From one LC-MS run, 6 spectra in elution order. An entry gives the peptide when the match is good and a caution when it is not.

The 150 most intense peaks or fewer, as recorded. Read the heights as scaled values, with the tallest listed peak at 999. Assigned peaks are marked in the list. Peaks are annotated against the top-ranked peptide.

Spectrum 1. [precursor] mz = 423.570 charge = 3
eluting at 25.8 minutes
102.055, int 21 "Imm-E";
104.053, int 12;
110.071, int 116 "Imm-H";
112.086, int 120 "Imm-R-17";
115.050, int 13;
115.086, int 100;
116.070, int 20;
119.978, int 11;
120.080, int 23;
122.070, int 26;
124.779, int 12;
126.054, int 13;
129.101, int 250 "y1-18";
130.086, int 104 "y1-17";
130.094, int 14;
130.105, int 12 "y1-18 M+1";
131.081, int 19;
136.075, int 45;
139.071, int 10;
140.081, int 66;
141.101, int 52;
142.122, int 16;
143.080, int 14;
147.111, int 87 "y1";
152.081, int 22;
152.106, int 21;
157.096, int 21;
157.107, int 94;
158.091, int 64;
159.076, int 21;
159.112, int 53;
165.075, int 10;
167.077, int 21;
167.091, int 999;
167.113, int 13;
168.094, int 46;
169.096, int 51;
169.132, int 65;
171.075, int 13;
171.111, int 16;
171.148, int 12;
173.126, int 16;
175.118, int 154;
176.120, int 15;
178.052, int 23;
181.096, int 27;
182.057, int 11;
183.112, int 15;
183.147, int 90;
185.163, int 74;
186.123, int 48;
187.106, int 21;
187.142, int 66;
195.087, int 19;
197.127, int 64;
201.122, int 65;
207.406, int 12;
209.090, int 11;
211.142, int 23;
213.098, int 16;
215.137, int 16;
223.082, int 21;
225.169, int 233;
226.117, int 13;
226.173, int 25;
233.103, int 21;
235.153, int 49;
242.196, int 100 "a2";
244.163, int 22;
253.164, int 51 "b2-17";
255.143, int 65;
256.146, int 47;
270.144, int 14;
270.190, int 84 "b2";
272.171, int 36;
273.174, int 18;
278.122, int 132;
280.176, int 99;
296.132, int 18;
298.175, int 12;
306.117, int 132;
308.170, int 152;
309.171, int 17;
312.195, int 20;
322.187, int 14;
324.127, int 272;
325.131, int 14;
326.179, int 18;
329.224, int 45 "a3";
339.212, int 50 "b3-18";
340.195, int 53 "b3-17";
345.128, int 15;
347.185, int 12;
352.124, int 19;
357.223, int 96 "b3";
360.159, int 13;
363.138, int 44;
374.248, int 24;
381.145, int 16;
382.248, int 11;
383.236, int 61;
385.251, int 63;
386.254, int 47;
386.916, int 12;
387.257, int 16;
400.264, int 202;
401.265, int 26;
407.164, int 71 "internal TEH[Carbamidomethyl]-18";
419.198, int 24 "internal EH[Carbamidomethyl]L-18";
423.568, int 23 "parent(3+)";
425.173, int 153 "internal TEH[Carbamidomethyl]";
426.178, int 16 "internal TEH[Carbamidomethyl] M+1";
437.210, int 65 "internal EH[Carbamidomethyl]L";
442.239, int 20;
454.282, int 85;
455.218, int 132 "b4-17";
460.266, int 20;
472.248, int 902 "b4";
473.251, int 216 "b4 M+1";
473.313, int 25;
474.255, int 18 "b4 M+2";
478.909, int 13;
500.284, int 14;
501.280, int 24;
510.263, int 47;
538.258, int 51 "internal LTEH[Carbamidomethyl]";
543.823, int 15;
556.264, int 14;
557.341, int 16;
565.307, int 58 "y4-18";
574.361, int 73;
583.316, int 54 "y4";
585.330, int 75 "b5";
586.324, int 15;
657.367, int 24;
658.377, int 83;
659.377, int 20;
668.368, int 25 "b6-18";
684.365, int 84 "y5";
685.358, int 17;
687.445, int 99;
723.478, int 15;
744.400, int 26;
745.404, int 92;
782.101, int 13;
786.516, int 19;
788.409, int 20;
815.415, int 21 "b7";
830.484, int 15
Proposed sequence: RISDLTEH[Carbamidomethyl]LK
Assignment confidence: uncertain, 40%
Alternatives: none close

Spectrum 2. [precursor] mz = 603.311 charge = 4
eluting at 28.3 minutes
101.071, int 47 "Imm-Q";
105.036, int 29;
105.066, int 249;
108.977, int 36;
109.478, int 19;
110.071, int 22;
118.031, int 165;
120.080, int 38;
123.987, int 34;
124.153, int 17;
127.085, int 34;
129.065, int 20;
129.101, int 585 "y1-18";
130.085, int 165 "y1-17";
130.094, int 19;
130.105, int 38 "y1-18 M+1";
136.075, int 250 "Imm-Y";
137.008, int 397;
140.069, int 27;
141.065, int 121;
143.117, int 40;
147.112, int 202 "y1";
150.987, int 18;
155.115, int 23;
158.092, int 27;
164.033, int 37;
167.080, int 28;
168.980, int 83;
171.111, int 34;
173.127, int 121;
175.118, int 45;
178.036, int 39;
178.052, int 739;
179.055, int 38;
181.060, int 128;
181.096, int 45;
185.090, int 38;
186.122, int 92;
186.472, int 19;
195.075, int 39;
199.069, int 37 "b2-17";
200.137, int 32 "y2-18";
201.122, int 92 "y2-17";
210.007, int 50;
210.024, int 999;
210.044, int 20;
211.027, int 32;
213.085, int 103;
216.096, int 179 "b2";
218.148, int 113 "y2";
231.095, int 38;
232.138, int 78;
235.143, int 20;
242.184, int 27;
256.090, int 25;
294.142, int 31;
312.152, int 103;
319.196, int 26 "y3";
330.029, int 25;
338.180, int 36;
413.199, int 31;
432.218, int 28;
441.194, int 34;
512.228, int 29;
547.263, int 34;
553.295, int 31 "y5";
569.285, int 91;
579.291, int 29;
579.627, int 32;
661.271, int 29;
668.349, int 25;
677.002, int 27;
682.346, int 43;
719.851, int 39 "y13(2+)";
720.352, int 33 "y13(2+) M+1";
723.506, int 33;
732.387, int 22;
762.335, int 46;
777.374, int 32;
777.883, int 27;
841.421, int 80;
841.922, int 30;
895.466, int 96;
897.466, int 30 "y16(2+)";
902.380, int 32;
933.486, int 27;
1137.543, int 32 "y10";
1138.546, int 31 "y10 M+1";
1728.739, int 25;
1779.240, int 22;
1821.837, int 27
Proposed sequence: SQETVALKNSTLPTRDDAYTAK picked at isotope +1
Assignment confidence: favoured, 70%
Alternatives: SQETVALKN[Deamidated]STLPTRDDAYTAK (outside chance, 20%)
Either deamidation, or the instrument picked a heavier isotope.

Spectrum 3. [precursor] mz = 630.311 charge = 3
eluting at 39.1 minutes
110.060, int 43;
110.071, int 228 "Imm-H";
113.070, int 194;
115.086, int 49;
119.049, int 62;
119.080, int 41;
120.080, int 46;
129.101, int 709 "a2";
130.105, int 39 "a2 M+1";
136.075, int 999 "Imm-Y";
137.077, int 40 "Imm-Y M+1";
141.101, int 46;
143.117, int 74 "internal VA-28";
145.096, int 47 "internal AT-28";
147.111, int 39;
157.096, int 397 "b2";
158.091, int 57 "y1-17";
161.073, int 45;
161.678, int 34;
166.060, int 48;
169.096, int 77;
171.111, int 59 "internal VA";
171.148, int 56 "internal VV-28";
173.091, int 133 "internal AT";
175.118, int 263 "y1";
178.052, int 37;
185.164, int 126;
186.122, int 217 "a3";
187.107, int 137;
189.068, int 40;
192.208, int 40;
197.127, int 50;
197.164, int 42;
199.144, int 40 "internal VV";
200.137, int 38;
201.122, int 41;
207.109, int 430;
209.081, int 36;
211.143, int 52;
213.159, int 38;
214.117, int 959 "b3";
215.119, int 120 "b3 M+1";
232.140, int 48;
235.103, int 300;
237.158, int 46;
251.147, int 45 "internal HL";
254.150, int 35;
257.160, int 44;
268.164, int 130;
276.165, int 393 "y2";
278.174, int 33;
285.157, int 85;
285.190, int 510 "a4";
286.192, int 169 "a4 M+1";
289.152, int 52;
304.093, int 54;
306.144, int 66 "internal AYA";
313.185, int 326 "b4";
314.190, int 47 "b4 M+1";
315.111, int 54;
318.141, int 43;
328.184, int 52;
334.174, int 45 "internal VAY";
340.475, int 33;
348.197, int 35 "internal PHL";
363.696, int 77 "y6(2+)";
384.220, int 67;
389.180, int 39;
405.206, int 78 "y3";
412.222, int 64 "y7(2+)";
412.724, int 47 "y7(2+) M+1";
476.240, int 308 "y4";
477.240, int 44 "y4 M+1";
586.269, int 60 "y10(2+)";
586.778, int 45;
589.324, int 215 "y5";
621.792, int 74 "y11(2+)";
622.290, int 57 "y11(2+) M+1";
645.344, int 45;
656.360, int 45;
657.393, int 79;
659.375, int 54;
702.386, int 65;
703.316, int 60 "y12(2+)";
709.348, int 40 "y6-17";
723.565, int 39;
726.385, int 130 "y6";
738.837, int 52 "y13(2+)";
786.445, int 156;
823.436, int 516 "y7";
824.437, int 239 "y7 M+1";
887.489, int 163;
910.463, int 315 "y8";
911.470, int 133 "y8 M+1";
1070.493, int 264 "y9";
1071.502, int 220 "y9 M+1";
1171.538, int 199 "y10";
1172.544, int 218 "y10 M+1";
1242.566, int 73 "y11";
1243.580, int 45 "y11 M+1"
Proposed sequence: VGGVVAYATC[Carbamidomethyl]SPHLAETR picked at isotope +1
Assignment confidence: probable, 90%
Alternatives: none close

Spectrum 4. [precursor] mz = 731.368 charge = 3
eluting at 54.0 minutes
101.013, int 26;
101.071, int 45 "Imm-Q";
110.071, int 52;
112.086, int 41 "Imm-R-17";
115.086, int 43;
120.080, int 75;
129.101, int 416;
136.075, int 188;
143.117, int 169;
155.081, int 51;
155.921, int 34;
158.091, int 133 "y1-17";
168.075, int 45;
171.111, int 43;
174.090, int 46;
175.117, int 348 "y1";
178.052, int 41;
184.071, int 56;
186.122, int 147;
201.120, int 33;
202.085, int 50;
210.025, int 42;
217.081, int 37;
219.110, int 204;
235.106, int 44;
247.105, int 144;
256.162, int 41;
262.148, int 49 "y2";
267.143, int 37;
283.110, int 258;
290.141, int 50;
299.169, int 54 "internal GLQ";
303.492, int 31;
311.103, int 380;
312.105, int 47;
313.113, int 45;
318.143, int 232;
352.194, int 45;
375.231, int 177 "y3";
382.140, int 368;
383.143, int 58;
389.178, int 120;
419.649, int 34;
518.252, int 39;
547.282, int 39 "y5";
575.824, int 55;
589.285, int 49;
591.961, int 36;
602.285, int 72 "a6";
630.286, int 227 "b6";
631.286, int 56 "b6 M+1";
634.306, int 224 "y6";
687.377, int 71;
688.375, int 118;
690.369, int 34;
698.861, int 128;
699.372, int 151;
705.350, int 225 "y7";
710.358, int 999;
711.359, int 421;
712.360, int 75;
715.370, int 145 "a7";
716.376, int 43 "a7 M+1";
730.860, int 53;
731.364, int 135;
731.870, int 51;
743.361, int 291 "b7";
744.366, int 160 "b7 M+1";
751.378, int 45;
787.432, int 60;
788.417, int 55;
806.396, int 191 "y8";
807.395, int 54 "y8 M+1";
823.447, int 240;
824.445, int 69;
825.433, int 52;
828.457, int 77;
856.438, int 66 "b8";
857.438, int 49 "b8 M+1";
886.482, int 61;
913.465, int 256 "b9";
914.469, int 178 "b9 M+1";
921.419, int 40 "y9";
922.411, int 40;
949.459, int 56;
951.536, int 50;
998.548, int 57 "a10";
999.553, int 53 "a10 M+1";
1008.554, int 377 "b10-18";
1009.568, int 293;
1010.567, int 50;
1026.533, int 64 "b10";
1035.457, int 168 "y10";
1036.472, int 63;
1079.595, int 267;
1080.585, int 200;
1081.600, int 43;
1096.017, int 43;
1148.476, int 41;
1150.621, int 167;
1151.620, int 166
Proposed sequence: RDDGSVLLGLQNDTASGDISR picked at isotope +3
Assignment confidence: secure, 98%
Alternatives: none close

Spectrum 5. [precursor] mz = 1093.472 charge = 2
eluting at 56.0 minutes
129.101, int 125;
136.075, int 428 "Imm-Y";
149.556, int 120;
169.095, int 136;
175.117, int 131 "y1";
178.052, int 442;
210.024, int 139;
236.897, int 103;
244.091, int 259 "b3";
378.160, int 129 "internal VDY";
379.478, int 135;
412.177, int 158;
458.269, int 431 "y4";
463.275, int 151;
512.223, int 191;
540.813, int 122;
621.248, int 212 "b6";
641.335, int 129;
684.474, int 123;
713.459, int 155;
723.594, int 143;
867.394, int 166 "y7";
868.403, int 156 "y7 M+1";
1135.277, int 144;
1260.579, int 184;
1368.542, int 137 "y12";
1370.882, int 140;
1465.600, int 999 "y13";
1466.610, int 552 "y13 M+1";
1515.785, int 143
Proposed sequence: GGEVDYVPGDDVDYMDVSPR picked at isotope +1
Assignment confidence: probable, 90%
Alternatives: none close

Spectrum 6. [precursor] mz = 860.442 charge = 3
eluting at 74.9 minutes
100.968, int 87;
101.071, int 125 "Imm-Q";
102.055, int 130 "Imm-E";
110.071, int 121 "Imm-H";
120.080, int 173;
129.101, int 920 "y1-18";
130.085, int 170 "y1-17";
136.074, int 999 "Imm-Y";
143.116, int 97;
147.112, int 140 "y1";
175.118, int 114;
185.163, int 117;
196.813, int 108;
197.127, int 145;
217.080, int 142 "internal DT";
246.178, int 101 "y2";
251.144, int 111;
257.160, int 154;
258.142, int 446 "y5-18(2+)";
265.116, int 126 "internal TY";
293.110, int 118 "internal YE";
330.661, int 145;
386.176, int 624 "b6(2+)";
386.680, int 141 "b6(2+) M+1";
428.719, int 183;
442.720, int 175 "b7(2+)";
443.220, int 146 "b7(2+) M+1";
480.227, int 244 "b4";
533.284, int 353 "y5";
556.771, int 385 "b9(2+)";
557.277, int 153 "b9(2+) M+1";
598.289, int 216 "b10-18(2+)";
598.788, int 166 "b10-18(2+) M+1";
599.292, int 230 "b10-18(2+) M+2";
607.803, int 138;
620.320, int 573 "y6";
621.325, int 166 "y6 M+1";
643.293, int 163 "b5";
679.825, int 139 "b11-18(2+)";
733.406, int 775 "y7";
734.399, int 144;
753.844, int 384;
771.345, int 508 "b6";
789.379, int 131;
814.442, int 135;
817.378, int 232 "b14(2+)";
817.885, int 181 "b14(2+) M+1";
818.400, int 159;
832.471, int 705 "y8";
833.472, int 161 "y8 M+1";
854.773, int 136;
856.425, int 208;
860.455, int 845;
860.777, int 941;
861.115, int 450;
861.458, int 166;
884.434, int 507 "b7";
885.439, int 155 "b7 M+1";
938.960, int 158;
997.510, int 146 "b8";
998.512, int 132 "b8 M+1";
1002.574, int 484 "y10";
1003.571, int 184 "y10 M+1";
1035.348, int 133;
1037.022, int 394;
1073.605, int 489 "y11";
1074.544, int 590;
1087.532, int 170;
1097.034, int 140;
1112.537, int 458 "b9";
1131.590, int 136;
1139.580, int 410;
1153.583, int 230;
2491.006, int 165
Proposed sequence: ARHDYQILDTYEAGLVLSGTEVK picked at isotope +1
Assignment confidence: secure, 99%
Alternatives: none close

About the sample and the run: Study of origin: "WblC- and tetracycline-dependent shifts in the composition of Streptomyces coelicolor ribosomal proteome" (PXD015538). This sample is of Streptomyces coelicolor A3(2) origin. Sample details: strain: A3(2); material: 70S ribosome fraction; genotype: wild type; treatment: untreated. Digestion of the proteins employed trypsin. Mass spectrometer Q Exactive, fragmentation HCD.